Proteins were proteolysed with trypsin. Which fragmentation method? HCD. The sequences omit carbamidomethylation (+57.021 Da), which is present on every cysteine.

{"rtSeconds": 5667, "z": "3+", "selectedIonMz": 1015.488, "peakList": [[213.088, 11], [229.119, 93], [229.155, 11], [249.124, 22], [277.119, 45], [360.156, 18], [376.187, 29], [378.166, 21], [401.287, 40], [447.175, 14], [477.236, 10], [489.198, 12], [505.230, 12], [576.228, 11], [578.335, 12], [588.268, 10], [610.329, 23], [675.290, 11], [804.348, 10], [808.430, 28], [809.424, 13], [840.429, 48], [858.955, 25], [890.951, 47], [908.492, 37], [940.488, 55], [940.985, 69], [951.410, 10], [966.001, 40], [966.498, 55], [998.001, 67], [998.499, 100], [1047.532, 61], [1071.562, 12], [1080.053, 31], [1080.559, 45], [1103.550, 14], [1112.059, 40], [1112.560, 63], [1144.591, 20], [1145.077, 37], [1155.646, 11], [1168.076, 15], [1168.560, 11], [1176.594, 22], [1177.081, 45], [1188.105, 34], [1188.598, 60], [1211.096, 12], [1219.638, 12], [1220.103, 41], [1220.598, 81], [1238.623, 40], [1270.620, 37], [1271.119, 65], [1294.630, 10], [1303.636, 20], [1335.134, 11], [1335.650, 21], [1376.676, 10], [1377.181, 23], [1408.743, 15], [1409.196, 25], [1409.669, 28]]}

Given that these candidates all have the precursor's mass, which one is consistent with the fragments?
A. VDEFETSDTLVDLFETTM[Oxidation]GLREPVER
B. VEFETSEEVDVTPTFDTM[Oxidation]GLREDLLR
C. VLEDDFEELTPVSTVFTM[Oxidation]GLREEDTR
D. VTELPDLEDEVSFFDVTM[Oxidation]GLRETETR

It's B: VEFETSEEVDVTPTFDTM[Oxidation]GLREDLLR.

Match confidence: confident, 99%
Ion assignments:
- y(17)++ 13C, 998.50
- b(2), 229.12
- y(21)++ 13C, 1220.60
- y(16)++ 13C, 940.99
- y(17)++, 998.00
- y(22)++ 13C, 1271.12
- y(19)++ 13C, 1112.56
- y(18)++, 1047.53
- y(16)++, 940.49
- y(17)-CH4SO++ 13C, 966.50
- y(14)++, 840.43
- y(15)++, 890.95
- y(19)-CH4SO++ 13C, 1080.56
- y(21)++, 1220.10
- y(3), 401.29
- y(22)-CH4SO++, 1238.62
- y(17)-CH4SO++, 966.00
- y(19)++, 1112.06
- y(22)++, 1270.62
- y(16)-CH4SO++, 908.49
- y(19)-CH4SO++, 1080.05
- b(3), 376.19
- y(14)-CH4SO++, 808.43
- y(15)-CH4SO++, 858.96
- y(10)++, 610.33
- y(20)++, 1176.59
- internal FET, 378.17
- internal FET-H2O, 360.16
- y(20)-NH3++, 1168.08
- y(19)-NH3++, 1103.55
- internal ETSE, 447.18
- b(4), 505.23
- y(10), 1219.64
- y(21)-H2O++, 1211.10
- b(6)-H2O, 675.29
- y(10)-CH4SO, 1155.65
- y(23)++, 1335.13
- b(8), 951.41
- b(5)-H2O, 588.27
- a(4), 477.24
- b(7)-H2O, 804.35